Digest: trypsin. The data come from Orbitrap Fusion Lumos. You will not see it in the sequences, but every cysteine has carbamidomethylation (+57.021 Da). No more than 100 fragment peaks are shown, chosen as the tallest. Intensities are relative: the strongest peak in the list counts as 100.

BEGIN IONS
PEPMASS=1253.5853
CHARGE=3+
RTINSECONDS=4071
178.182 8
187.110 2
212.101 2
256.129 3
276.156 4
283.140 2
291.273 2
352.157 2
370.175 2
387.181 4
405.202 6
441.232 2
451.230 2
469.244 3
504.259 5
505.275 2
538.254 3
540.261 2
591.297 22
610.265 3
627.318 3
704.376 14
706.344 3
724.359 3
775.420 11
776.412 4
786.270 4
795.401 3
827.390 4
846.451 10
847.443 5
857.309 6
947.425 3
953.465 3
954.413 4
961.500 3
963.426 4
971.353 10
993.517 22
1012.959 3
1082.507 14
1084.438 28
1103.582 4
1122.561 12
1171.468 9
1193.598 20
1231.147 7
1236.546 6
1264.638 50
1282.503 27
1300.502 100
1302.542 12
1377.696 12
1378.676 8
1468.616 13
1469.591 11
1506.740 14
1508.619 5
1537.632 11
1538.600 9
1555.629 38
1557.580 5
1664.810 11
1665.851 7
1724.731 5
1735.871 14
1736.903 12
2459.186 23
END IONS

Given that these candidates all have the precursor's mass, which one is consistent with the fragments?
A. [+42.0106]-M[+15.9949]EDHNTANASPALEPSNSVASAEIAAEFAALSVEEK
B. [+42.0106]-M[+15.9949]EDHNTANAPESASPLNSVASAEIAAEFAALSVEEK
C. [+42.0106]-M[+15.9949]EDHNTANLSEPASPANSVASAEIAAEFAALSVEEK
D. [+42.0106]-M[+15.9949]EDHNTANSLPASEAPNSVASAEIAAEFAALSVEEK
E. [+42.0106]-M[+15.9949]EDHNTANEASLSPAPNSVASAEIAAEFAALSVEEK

It's C: [+42.0106]-M[+15.9949]EDHNTANLSEPASPANSVASAEIAAEFAALSVEEK.

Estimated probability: 99%
Annotation: 276.156 (y_2), 405.202 (y_3), 504.259 (y_4), 591.297 (y_5), 704.376 (y_6), 775.420 (y_7), 846.451 (y_8), 993.517 (y_9), 1122.561 (y_10), 1193.598 (y_11), 1264.638 (y_12), 1506.740 (y_14), 1664.810 (y_16), 1735.871 (y_17), 961.500 (y_19²⁺), 2459.186 (y_25), 786.270 (b_6), 857.309 (b_7), 971.353 (b_8), 1084.438 (b_9), 1171.468 (b_10), 1300.502 (b_11), 1468.616 (b_13), 1555.629 (b_14), 387.181 (y_3-H2O), 1282.503 (b_11-H2O), 1537.632 (b_14-H2O), 1538.600 (b_14-NH3), 256.129 (int(PAS)), 283.140 (int(PAN))